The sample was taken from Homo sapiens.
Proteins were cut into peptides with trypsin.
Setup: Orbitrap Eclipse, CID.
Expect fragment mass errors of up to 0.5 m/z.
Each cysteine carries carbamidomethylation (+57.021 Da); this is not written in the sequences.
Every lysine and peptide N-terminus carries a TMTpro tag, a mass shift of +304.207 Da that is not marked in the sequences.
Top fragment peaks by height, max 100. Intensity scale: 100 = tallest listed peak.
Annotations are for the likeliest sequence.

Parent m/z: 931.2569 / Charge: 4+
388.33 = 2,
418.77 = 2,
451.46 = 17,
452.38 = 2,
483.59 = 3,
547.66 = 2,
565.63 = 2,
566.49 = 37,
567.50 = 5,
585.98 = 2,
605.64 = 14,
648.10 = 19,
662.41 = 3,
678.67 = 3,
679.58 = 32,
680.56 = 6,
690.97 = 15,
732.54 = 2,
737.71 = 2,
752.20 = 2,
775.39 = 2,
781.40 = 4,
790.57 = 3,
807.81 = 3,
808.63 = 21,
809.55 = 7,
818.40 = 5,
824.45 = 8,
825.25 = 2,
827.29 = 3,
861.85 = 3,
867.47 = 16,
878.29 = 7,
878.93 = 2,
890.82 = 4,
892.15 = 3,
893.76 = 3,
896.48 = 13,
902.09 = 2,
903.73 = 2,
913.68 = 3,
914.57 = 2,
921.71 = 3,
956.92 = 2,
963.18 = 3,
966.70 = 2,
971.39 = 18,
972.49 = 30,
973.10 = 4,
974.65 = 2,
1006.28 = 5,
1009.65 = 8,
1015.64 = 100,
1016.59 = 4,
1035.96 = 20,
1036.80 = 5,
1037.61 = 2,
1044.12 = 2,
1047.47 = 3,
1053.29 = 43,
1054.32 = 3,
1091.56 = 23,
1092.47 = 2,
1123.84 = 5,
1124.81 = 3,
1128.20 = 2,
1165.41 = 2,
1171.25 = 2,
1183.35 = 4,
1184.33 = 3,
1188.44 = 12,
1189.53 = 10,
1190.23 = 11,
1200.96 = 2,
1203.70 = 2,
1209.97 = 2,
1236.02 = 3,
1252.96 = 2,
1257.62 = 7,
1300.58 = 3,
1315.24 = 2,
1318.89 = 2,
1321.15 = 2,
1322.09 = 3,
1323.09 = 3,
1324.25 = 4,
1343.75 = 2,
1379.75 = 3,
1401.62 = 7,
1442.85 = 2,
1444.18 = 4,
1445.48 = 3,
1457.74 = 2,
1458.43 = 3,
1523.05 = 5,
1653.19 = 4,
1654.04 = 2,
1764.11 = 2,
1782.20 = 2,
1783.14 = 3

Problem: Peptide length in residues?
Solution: 22 amino acid residues.

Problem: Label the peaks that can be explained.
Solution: 1015.64 b19+++ | 1053.29 b20+++ | 566.49 y2+ | 679.58 y3+ | 972.49 b18+++ | 1091.56 b21+++ | 808.63 y4+ | 1035.96 b10++ | 971.39 b9++ | 451.46 y1+ | 867.47 b15+++ | 605.64 b5++ | 896.48 b16+++ | 1401.62 b17++ | 809.55 y4+ iso1 | 878.29 b7++ | 680.56 y3+ iso1 | 1123.84 y7+ | 567.50 y2+ iso1 | 1236.02 b14++ | 1323.09 b6+ | 827.29 y12++ | 921.71 y5+ | 790.57 y4-H2O+ | 1300.58 b15++ | 483.59 b3++ | 1124.81 y7+ iso1 | 1200.96 y16++ | 1171.25 b13++ | 903.73 y5-H2O+ | 452.38 y1+ iso1 | 1343.75 b16++

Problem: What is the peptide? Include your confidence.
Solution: KVEEDLKADEPSSEESDLEIDK
Certainty: 99%
Next best: none